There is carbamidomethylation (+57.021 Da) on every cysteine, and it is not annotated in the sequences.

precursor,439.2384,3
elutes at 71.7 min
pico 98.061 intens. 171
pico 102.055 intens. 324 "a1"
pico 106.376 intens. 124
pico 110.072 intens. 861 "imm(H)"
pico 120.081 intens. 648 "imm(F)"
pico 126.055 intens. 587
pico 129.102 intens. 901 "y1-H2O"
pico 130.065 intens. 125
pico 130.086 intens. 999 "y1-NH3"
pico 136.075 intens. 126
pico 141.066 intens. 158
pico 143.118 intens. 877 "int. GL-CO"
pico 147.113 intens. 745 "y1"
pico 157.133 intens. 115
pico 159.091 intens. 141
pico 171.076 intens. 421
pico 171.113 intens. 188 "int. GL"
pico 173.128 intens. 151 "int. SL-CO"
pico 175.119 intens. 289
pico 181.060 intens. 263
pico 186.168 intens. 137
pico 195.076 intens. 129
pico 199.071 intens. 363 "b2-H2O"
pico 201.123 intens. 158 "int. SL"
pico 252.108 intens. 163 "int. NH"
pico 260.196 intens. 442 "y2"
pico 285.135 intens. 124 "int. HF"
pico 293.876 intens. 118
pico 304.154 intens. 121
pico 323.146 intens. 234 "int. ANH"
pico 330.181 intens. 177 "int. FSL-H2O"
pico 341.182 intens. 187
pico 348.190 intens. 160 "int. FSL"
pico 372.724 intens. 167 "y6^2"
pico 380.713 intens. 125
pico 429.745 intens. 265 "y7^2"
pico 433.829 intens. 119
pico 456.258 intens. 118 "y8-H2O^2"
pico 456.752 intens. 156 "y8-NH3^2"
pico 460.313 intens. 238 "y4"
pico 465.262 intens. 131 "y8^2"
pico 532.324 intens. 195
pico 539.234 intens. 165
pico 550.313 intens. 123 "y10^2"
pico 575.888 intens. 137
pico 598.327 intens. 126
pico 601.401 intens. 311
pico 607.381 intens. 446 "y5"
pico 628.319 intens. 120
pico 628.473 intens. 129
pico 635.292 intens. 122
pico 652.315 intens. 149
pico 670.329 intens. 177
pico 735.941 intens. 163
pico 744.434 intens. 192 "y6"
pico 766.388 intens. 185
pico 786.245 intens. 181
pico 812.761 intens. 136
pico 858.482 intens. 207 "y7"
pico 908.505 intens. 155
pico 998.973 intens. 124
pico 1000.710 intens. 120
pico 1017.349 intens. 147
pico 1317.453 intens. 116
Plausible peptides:
1) ESGLANHFSLLK [0.99]
PTMs: none; Chemical formula: C59H94N16O18; Mass error: +0.1 ppm; Share of listed intensity explained: 60%; Bonds covered: 8 of 11; Protein's organism: Sparus aurata; Order not fixed by the main ion series: E1-S2, G3-L4, S9-L10

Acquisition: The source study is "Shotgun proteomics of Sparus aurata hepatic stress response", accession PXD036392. Source organism: Sparus aurata. Experimental condition: material: liver; trial: overcrowding; time: 54 days. The sample was digested using trypsin. Spectra from Q Exactive.